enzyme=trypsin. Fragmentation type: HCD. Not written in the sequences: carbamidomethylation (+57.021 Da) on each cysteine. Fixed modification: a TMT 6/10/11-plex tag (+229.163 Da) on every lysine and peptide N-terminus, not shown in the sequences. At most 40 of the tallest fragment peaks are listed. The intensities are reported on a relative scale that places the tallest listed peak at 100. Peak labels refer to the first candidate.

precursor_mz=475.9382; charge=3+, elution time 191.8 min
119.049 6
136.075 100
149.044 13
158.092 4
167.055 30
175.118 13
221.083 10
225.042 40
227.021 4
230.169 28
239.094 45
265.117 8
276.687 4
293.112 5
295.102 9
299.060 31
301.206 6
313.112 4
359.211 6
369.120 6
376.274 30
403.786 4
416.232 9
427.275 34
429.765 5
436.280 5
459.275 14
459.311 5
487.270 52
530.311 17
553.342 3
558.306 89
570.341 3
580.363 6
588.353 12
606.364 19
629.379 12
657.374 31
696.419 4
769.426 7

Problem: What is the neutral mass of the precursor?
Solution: It is 1424.793 Da, since (m/z − 1.00728) × 3 gives that value.

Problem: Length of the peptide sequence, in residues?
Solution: It has 9 residues.

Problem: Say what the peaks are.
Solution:
376.274  y1
606.364  y3
769.426  y4
359.211  b1
416.232  b2
487.270  b3
558.306  b4
657.374  b5
459.311  y2-H2O
588.353  y3-H2O
459.275  a3
530.311  a4
629.379  a5
265.117  internal-YE-CO
293.112  internal-YE
136.075  imm Y
230.169  whole tag

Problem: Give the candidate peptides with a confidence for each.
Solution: EGAAVYETK
Match confidence: 0.99
Alternatives: none found

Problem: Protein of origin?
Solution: Radial spoke head protein 9 homolog (RSP9, Q27YU5), residues 73 to 81.

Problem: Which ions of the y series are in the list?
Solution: y1, y3 and y4.

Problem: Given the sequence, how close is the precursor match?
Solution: Error in ppm: +0.8 (calculated m/z 475.9378).